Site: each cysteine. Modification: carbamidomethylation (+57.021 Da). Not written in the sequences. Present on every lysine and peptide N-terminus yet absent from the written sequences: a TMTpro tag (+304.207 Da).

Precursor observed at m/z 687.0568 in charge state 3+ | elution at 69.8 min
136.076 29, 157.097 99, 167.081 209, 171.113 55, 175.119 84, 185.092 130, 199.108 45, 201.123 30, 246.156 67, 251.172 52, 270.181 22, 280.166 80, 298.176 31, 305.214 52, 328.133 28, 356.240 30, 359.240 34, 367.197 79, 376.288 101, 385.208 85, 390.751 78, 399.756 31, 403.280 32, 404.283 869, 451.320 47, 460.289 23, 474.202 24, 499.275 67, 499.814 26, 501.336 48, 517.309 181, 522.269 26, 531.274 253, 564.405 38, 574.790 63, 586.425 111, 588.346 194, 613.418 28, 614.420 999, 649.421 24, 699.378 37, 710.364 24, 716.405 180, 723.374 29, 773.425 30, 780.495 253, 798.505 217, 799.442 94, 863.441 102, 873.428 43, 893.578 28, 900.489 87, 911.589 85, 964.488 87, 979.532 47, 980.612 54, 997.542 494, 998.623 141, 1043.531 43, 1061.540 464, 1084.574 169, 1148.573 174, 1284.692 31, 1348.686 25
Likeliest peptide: VPLPSLSPTM[Oxidation]QAGTIAR
Confidence in the match: 99%
Other possibilities: -
Modified residues: oxidation on M10
Formula: C84[13C]7H156N22[15N]2O27S
Calculated mass: 2058.1468 Da
Intensity explained: 91%
Bonds covered: 16 of 16
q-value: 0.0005
From protein: Dihydrolipoyllysine-residue acetyltransferase component of pyruvate dehydrogenase complex, mitochondrial (Dlat, Q8BMF4)
Location: 93-109
Protein's organism: Mus musculus
Measured neutral mass: 2058.149 Da
Order taken from the database: none
Explained peaks:
mz,ion
175.119,y1
246.156,y2
359.240,y3
460.289,y4
517.309,y5
588.346,y6
716.405,y7
863.441,y8
964.488,y9
1061.540,y10
531.274,y10++
1148.573,y11
574.790,y11++
1348.686,y13
723.374,y14++
404.283,b1
501.336,b2
614.420,b3
798.505,b5
911.589,b6
998.623,b7
699.378,y7-NH3
799.442,y8-CH4SO
900.489,y9-CH4SO
997.542,y10-CH4SO
1043.531,y10-H2O
499.275,y10-CH4SO++
522.269,y10-H2O++
1084.574,y11-CH4SO
1284.692,y13-CH4SO
780.495,b5-H2O
893.578,b6-H2O
980.612,b7-H2O
376.288,a1
586.425,a3
157.097,internal-PS-CO
167.081,internal-PS-H2O
171.113,internal-PT-CO
185.092,internal-PS
199.108,internal-PT
201.123,internal-SL
280.166,internal-LPS-H2O
298.176,internal-LPS
385.208,internal-PSLS
474.202,internal-PTM[Oxidation]Q
305.214,whole tag

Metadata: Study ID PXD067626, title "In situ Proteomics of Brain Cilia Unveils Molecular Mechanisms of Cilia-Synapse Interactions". Species sampled: Mus musculus. Sample conditions: extract: streptavidin-enriched biotinylated proteins; fraction: fraction 10. Proteins were cut into peptides with trypsin. Precursor fragmentation: HCD.